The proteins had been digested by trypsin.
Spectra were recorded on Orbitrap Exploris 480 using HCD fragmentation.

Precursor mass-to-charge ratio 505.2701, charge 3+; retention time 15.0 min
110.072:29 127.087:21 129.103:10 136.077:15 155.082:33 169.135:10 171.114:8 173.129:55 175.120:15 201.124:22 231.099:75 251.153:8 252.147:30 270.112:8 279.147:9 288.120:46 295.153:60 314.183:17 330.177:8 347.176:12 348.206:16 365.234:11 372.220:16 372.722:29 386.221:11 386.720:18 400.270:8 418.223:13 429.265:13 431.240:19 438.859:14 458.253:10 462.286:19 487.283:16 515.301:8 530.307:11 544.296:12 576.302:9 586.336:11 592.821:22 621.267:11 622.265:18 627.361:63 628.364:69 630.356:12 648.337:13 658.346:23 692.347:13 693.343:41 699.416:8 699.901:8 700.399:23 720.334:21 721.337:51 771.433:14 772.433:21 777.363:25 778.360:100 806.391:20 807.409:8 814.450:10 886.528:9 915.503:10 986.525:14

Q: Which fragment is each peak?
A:
175.120  y1+
400.270  y3+
515.301  y4+
586.336  y5+
699.416  y6+
814.450  y7+
915.503  y8+
458.253  y8++
986.525  y9+
544.296  y10++
592.821  y11++
201.124  b2+
648.337  y12-H2O++
173.129  a2+

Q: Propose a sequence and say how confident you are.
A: SLEPTATDIADKPR (confidence 99%)
Likely co-fragmented peptide: LGVNHHLIPVNAAR/3 at m/z 504.29, with b2+ 171.114, y4+ 431.240, y5+ 530.307, y6+ 627.361, b6+ 658.346, b7+ 771.433